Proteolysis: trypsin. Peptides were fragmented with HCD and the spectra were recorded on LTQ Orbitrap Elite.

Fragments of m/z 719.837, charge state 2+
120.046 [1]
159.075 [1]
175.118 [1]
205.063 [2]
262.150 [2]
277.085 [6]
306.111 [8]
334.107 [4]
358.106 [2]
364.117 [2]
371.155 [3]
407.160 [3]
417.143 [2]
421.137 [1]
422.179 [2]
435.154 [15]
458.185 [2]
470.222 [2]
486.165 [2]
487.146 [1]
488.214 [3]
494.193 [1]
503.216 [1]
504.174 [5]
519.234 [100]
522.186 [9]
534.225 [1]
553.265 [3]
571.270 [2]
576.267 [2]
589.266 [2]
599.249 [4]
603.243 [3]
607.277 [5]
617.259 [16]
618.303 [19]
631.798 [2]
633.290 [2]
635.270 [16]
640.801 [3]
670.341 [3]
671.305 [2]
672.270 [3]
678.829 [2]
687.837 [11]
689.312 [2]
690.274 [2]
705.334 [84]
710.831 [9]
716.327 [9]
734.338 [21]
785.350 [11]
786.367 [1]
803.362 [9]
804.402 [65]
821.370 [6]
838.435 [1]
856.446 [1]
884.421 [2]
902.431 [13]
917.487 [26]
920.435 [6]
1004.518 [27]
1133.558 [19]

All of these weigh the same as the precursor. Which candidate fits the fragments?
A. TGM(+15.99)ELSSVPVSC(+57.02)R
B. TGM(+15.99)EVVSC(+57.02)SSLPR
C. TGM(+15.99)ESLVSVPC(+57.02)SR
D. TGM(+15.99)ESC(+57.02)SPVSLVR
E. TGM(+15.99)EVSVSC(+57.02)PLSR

C = TGM(+15.99)ESLVSVPC(+57.02)SR. The b and y ion matches total 12 for A, 9 for B, 19 for C, 9 for D and 9 for E.

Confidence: 99%
Interpreted peaks: 159.075 = b2, 175.118 = y1, 205.063 = internal GM(+15.99), 262.150 = y2, 277.085 = internal M(+15.99)E, 306.111 = b3, 334.107 = internal GM(+15.99)E, 364.117 = internal M(+15.99)ES, 371.155 = b4-CH4SO, 407.160 = a4, 417.143 = b4-H2O, 421.137 = internal GM(+15.99)ES, 422.179 = y3, 435.154 = b4, 458.185 = b5-CH4SO, 494.193 = a5, 504.174 = b5-H2O, 519.234 = y4, 522.186 = b5, 571.270 = b6-CH4SO, 607.277 = a6, 617.259 = b6-H2O, 618.303 = y5, 631.798 = y11-H2O^2+, 635.270 = b6, 640.801 = y11^2+, 670.341 = b7-CH4SO, 687.837 = precursor-CH4SO^2+, 705.334 = y6, 710.831 = precursor-H2O^2+, 716.327 = b7-H2O, 734.338 = b7, 803.362 = b8-H2O, 804.402 = y7, 821.370 = b8, 902.431 = b9-H2O, 917.487 = y8, 920.435 = b9, 1004.518 = y9, 1133.558 = y10